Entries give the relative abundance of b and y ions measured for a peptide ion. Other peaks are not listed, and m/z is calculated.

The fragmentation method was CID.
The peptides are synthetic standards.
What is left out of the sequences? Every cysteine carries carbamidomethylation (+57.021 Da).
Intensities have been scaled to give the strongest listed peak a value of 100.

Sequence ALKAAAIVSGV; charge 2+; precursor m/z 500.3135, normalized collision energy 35
175.108 9 y2
185.128 2 b2
228.152 1 b5++
262.140 34 y3
313.223 2 b3
320.213 1 b7++
361.208 69 y4
369.747 6 b8++
384.261 2 b4
408.253 1 y9++
413.263 5 b9++
441.774 7 b10++
455.298 23 b5
464.795 1 y10++
474.292 17 y5
526.335 18 b6
545.329 18 y6
616.366 2 y7
639.419 100 b7
687.404 6 y8
738.487 78 b8
815.499 9 y9
825.519 21 b9
882.541 10 b10
928.583 1 y10

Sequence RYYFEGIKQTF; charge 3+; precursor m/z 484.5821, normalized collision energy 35
166.086 22 y1
242.121 1 b3++
262.147 1 y4++
267.134 5 y2
315.655 4 b4++
318.689 5 y5++
320.172 5 b2
347.200 14 y6++
380.177 28 b5++
395.193 5 y3
408.687 14 b6++
411.721 6 y7++
465.229 37 b7++
483.235 6 b3
485.256 1 y8++
523.287 24 y4
529.277 2 b8++
566.787 1 y9++
593.306 12 b9++
630.303 23 b4
636.372 5 y5
643.830 100 b10++
648.319 1 y10++
693.393 20 y6
759.346 15 b5
816.367 15 b6
822.436 2 y7
929.452 5 b7
969.504 1 y8
1057.547 1 b8

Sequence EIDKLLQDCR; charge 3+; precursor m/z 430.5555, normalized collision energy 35
168.078 1 y2++
175.119 6 y1
225.592 9 y3++
243.134 4 b2
289.621 61 y4++
300.174 1 b5++
335.150 10 y2
346.163 21 y5++
358.161 2 b3
402.705 59 y6++
450.177 62 y3
466.753 13 y7++
478.258 2 b8++
486.256 1 b4
524.266 33 y8++
558.274 3 b9++
578.235 100 y4
599.340 1 b5
691.319 1 y5
712.424 3 b6
804.403 1 y6
932.498 1 y7
955.509 1 b8

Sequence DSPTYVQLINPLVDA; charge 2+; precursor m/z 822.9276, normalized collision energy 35
300.119 2 b3
304.150 2 y3
401.167 2 b4
417.234 1 y4
514.287 23 y5
564.230 12 b5
628.330 76 y6
663.298 39 b6
741.414 19 y7
791.357 51 b7
854.498 24 y8
904.441 11 b8
982.557 35 y9
1017.525 100 b9
1081.625 24 y10
1131.568 29 b10
1244.688 2 y11
1341.705 7 b12
1345.736 3 y12
1440.773 12 b13
1442.789 1 y13

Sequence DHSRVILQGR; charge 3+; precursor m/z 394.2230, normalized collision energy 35
170.566 1 b3++
175.119 1 y1
232.140 5 y2
237.145 3 y4++
248.617 4 b4++
253.093 31 b2
293.687 1 y5++
298.151 11 b5++
340.125 1 b3
343.221 2 y6++
354.693 25 b6++
360.199 18 y3
411.235 8 b7++
421.272 9 y7++
464.788 100 y8++
473.283 31 y4
475.264 5 b8++
496.226 2 b4
503.775 2 b9++
533.317 1 y9++
586.367 4 y5
595.295 6 b5
685.436 2 y6
708.379 3 b6
821.463 1 b7
949.521 1 b8

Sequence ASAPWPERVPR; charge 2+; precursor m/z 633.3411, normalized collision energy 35
230.114 3 b3
272.172 25 y2
327.166 7 b4
371.240 27 y3
377.222 16 y6++
448.225 1 b8++
470.262 5 y7++
497.759 3 b9++
513.246 9 b5
518.788 100 y8++
527.341 70 y4
546.285 26 b10++
554.307 36 y9++
597.823 16 y10++
610.298 5 b6
656.384 3 y5
739.341 14 b7
753.437 28 y6
895.442 16 b8
939.516 7 y7
994.510 27 b9
1036.569 9 y8
1091.563 14 b10
1107.606 1 y9

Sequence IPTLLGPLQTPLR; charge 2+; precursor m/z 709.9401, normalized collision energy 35
211.144 1 b2
288.203 1 y2
312.192 10 b3
364.227 1 y6++
385.256 5 y3
412.753 1 y7++
425.276 22 b4
441.264 1 y8++
486.303 7 y4
497.806 2 y9++
538.360 19 b5
595.381 18 b6
604.872 2 y11++
614.362 4 y5
653.398 27 y12++
692.434 4 b7
727.446 1 y6
805.518 2 b8
824.499 46 y7
881.520 100 y8
933.577 4 b9
994.604 33 y9
1034.625 3 b10
1107.688 7 y10
1131.677 1 b11
1208.736 8 y11
1244.761 1 b12
1305.789 1 y12

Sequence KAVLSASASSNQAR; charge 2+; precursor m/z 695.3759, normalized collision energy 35
200.139 2 b2
246.156 1 y2
299.208 3 b3
367.183 1 y7++
374.215 1 y3
408.235 1 b9++
410.699 2 y8++
412.292 23 b4
446.218 3 y9++
451.751 4 b10++
488.258 13 y4
499.324 9 b5
570.361 23 b6
575.290 16 y5
595.810 8 y12++
608.320 13 b13++
631.328 29 y13++
657.393 27 b7
662.322 100 y6
728.430 16 b8
733.359 25 y7
815.462 12 b9
820.391 70 y8
891.428 43 y9
902.494 7 b10
978.460 93 y10
1016.537 4 b11
1091.544 53 y11
1144.596 6 b12
1190.612 16 y12
1215.633 16 b13
1261.650 23 y13

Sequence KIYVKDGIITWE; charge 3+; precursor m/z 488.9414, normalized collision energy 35
148.060 10 y1
203.128 1 b3++
242.186 1 b2
334.140 12 y2
374.224 1 b6++
402.734 1 b7++
405.250 4 b3
435.187 14 y3
459.276 14 b8++
481.253 1 y8++
504.318 14 b4
515.818 39 b9++
548.271 6 y4
566.342 49 b10++
612.319 1 y10++
632.413 1 b5
659.382 100 b11++
661.356 3 y5
668.861 5 y11++
718.377 1 y6
747.440 1 b6
804.461 1 b7
833.404 1 y7
917.545 1 b8
961.499 1 y8
1030.630 1 b9